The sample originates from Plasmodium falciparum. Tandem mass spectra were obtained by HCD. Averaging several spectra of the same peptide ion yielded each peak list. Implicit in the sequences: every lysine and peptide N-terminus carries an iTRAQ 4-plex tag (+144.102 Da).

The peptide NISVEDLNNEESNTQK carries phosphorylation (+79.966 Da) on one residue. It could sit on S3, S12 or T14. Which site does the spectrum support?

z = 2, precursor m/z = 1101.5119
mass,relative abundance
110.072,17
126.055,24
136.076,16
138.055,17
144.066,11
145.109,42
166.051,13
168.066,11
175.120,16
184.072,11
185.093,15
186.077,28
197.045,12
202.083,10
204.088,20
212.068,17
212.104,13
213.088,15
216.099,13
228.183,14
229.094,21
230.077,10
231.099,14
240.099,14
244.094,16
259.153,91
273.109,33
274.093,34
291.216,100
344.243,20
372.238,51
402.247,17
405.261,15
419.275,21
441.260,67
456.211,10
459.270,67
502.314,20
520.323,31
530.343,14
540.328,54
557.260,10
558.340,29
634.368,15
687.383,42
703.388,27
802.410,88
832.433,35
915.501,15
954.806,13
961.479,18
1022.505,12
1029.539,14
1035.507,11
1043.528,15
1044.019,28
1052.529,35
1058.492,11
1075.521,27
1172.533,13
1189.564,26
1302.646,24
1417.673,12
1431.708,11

The site is S12, that is, NISVEDLNNEES[Phospho]NTQK. ion(s): y3 at 520.323 and y4 at 634.368 | fits: S12 | does not fit: T14. S12, not S3, is consistent with b3 at 459.270, b5 at 687.383 and b6 at 802.410.

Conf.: 0.98
Labelled peaks: 291.216 [y1], 419.275 [y2], 520.323 [y3], 634.368 [y4], 259.153 [b1], 372.238 [b2], 459.270 [b3], 558.340 [b4], 687.383 [b5], 802.410 [b6], 915.501 [b7], 1029.539 [b8], 402.247 [y2-NH3], 502.314 [y3-H2O], 703.388 [y5-H3PO4], 832.433 [y6-H3PO4], 961.479 [y7-H3PO4], 1075.521 [y8-H3PO4], 1189.564 [y9-H3PO4], 1302.646 [y10-H3PO4], 1417.673 [y11-H3PO4], 441.260 [b3-H2O], 540.328 [b4-H2O], 344.243 [a2], 530.343 [a4], 1052.529 [precursor-H3PO4++], 216.099 [int NT], 229.094 [int NN], 244.094 [int NE], 145.109 [cleaved tag]